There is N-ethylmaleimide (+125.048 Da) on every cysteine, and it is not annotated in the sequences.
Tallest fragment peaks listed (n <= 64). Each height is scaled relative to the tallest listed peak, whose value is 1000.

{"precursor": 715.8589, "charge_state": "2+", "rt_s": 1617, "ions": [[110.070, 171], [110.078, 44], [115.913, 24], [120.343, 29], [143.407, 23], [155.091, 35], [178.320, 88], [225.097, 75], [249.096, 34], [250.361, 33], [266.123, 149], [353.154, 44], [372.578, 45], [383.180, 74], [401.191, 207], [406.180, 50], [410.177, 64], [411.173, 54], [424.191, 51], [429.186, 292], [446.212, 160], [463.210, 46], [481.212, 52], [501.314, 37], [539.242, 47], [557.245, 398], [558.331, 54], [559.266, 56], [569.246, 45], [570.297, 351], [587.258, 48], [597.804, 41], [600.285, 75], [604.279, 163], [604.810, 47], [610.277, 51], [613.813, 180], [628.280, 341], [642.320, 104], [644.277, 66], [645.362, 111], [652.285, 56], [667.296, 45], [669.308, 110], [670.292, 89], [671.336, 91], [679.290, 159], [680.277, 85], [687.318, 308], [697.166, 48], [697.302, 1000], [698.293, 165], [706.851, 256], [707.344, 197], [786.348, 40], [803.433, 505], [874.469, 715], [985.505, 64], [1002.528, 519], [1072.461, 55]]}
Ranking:
1. FGSHQASASGAALRA: 99%
Elemental formula: C60H95N21O20
Bond coverage: 10 of 14
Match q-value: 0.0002
Measured neutral mass: 1429.703 Da
Fragment ions: H immonium 110.070; internal SH 225.097; internal HQ 266.123; internal SHQ 353.154; a4 401.191; internal GSHQ 410.177; b4-H2O 411.173; internal SHQA 424.191; b4 429.186; y5 501.314; b5 557.245; y6 558.331; y12^2 570.297; a6 600.285; y13-H2O^2 604.810; b6-H2O 610.277; y13^2 613.813; b6 628.280; y14^2 642.320; y7 645.362; b14^2 671.336; b7-H2O 697.302; b7-NH3 698.293; prec-H2O^2 706.851; prec-NH3^2 707.344; b8 786.348; y9 803.433; y10 874.469; y11-NH3 985.505; y11 1002.528

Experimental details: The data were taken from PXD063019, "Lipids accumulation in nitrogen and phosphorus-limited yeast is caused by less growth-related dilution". Organisms in this study: Yarrowia lipolytica and Rhodotorula toruloides. Recorded for this sample: strain: IFO0880; material: cells; method: label-free data-dependent acquisition, Orbitrap Fusion Lumos. Proteins were digested with trypsin. Frag. method: HCD.